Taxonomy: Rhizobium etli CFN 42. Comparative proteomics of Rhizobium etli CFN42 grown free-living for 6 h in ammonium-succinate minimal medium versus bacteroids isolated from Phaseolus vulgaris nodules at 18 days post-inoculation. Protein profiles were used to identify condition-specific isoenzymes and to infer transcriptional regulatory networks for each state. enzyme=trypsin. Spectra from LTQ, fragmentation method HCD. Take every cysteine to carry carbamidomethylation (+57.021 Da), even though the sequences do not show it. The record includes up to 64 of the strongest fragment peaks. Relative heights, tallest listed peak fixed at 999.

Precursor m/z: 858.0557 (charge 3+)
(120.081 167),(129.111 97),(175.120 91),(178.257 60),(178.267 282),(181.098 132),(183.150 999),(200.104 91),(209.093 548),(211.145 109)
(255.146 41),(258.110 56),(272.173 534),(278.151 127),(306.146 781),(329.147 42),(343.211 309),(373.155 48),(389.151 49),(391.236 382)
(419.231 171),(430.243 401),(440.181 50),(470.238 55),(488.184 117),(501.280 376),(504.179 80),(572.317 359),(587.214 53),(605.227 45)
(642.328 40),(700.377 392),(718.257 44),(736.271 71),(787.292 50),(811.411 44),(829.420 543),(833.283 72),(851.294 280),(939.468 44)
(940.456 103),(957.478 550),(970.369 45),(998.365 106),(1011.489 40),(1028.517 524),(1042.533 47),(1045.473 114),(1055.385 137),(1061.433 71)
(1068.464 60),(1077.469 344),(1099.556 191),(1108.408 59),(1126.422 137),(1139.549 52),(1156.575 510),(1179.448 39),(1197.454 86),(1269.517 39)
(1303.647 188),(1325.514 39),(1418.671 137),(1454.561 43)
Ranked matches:
- [Gln->pyro-Glu]-QPPLPSGM[Oxidation]DTMDFGAAQEQAASAPR (tentative)
- [Gln->pyro-Glu]-QPPLPSGMDTM[Oxidation]DFGAAQEQAASAPR (tentative)
Same sequence; the site is what is uncertain.
Assignments (first sequence): Imm-F = 120.08, y1+ = 175.12, a2+ = 181.10, internal PL-CO = 183.15, internal AQ = 200.10, b2+ = 209.09, internal PL = 211.15, y2-NH3+ = 255.15, internal QE = 258.11, y2+ = 272.17, a3+ = 278.15, b3+ = 306.15, internal AQE = 329.15, y3+ = 343.21, internal PSGM[Oxidation] = 389.15, a4+ = 391.24, b4+ = 419.23, y4+ = 430.24, y9-H2O++ = 470.24, y5+ = 501.28, internal PSGM[Oxidation]D = 504.18, y6+ = 572.32, internal PSGM[Oxidation]DT = 605.23, b7-H2O+ = 642.33, y7+ = 700.38, y8-H2O+ = 811.41, y8+ = 829.42, y9-H2O+ = 939.47, y9-NH3+ = 940.46, y9+ = 957.48, y10-NH3+ = 1011.49, y10+ = 1028.52, y21-CH4SO++ = 1045.47, y21-H2O++ = 1068.46, y21++ = 1077.47, y11+ = 1099.56, y12-NH3+ = 1139.55, y12+ = 1156.58, b12+ = 1269.52, y13+ = 1303.65, y14+ = 1418.67